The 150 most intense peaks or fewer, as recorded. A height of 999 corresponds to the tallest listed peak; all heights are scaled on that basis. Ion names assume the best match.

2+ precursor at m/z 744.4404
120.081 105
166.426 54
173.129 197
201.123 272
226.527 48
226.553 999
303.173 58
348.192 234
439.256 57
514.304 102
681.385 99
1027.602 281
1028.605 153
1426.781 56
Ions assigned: 1027.602 y9+, 514.304 y9++, 201.123 b2+, 348.192 b3+, 173.129 a2+, 439.256 internal IPVE, 681.385 internal PVELEL, 120.081 F immonium, 1028.605 y9+ M+1
Shortlist:
* TVFIPVELELVTK (prob. 90%)
Modifications: none
Formula: C71H118N14O20
Calculated monoisotopic mass: 1486.8647 Da
Mass error: +1.1 ppm
Share of listed intensity explained: 55%
Cleavages seen: 3 of 12
Protein match: Monosaccharide ABC transporter substrate-binding protein, CUT2 family (SAMN02745226_00135, A0A1M7RTK9)
Taxon: Fervidobacterium gondwanense
Neutral mass: 1486.866 Da
Stretches of unproven order: T1-V2, P5-K13

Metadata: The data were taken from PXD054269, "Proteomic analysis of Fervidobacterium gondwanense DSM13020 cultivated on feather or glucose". Source organism: Fervidobacterium gondwanense DSM 13020. Proteolytic enzyme: trypsin. Instrument | Orbitrap Exploris 480.